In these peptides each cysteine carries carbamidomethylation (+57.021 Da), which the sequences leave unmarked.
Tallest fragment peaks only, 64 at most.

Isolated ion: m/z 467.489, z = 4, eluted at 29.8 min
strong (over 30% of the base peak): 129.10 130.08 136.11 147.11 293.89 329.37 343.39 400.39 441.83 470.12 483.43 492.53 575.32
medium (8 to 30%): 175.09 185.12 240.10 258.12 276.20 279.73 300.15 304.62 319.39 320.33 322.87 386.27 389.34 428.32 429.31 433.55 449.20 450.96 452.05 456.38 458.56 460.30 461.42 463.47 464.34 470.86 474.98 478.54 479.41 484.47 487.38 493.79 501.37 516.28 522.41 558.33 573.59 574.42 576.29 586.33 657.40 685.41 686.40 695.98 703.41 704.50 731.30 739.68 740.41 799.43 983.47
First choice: HRYEVNTTYKDALEK, secure
Theoretical neutral mass: 1865.9272 Da
From protein: CTP synthase (pyrG, A0A147I7P7)
Neutral mass: 1865.927 Da
Stretches of unproven order: H1-E4
Peak identities:
129.10,y1-H2O
136.11,immonium Y
147.11,y1
258.12,y2-H2O
276.20,y2
293.89,b4^2
343.39,b5^2
389.34,y3
400.39,b6^2
441.83,b7-H2O^2
450.96,b7^2
460.30,y4
470.12,b11^3
501.37,b8^2
558.33,y5-NH3 or a4
575.32,y5
576.29,y5 isotope
586.33,b4
657.40,a5
685.41,b5 or y6-H2O
703.41,y6
704.50,b11^2
799.43,b6
983.47,b8-H2O

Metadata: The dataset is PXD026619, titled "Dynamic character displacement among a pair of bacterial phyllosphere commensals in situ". Organisms in this study: Rhizobium sp. Leaf68 and Sphingomonas sp. Leaf257. Digestion was done with trypsin. Acquisition: HCD on Orbitrap Fusion. Fragment m/z values are accurate only to about 0.5.